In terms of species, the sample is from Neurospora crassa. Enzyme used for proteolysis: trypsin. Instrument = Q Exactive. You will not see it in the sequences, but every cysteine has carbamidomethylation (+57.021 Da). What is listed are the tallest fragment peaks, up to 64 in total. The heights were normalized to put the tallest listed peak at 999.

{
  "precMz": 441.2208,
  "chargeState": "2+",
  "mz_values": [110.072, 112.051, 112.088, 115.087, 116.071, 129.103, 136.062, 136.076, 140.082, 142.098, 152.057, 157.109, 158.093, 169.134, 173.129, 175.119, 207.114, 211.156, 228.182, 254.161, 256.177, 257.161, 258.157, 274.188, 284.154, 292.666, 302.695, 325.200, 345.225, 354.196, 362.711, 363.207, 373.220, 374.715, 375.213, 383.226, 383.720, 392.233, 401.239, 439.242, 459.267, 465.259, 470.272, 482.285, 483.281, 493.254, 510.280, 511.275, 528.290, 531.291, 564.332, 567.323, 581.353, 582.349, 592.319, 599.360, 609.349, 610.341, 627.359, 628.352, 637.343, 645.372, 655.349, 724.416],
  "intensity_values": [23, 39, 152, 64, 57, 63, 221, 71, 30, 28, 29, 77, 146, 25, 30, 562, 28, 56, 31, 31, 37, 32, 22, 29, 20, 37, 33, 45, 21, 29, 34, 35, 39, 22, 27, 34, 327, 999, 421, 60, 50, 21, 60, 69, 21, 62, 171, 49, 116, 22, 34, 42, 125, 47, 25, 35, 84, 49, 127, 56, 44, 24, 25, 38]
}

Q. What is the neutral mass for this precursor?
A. With 1.00728 as the proton mass, (m/z − 1.00728) × 2 = 880.427 Da.

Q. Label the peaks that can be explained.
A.
175.119: y(1)
274.188: y(2)
345.225: y(3)
459.267: y(4)
256.177: b(2)
157.109: y(1)-H2O
158.093: y(1)-NH3
257.161: y(2)-NH3
528.290: y(5)-H3PO4
627.359: y(6)-H3PO4
325.200: b(3)-H3PO4
439.242: b(4)-H3PO4
510.280: b(5)-H3PO4
609.349: b(6)-H3PO4
228.182: a(2)
392.233: precursor-H3PO4^2
112.088: R-NH3 immonium

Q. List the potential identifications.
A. RVS(+79.97)NAVR (99%)

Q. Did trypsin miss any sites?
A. Cleavage did not occur after R1; the total is 1.

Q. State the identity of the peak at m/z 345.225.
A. Assignment for m/z 345.225: y(3), i.e. the last 3 residues (AVR), charge 1+.